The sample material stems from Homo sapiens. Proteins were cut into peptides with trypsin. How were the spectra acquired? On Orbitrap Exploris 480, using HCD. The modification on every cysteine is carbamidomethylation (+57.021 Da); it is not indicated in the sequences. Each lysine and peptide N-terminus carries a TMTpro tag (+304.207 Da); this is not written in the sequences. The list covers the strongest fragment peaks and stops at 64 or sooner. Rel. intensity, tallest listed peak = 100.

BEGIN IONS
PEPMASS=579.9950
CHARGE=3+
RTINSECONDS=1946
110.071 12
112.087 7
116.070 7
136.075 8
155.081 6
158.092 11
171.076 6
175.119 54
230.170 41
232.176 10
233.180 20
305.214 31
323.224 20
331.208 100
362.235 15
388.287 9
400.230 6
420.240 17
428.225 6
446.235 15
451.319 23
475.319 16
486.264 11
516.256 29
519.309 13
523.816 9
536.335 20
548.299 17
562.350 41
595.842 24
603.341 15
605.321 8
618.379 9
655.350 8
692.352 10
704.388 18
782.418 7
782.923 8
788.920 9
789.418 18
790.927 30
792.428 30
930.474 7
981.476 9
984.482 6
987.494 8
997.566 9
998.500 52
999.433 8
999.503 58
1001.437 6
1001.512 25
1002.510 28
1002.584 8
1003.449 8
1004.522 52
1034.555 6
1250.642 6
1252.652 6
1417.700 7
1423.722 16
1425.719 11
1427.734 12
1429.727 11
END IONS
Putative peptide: none found
Measured neutral mass: 1736.963 Da